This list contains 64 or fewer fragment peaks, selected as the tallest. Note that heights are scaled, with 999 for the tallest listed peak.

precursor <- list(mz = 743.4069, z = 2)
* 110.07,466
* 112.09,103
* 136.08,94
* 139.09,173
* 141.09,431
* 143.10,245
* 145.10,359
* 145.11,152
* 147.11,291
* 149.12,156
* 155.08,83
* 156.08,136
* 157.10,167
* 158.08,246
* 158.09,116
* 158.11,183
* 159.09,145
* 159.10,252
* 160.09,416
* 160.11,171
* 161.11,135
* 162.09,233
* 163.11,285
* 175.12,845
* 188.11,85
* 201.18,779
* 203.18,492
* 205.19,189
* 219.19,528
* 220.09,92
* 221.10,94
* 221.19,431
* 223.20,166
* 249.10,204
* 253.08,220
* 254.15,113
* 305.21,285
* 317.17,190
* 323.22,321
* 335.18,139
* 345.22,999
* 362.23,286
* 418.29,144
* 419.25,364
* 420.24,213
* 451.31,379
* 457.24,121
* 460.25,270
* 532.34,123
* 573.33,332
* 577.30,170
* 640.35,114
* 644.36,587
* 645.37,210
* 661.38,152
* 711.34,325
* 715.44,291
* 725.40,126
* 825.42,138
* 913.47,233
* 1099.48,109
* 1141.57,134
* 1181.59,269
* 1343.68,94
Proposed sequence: (itraq8)-NLEHDLDGLR
Probability correct: 0.45
Runners-up: (itraq8)-NLEHDIDGLR (0.45)
Mass alone cannot separate the I and L versions.
Measured neutral mass: 1484.799 Da
Annotated peaks under the best match:
  175.12 y1
  345.22 y3
  460.25 y4
  573.33 y5
  825.42 y7
  419.25 b1
  532.34 b2
  661.38 b3
  913.47 b5
  457.24 b5++
  1141.57 b7
  158.09 y1-NH3
  644.36 b3-NH3
  110.07 imm H
  112.09 imm R-NH3

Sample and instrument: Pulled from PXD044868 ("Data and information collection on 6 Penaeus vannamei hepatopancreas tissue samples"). Sample from Penaeus vannamei. The sample: material: hepatopancreas; treatment: white spot syndrome virus infection; time: 12 h post infection. Digest: trypsin. Analysis was carried out on Q Exactive HF.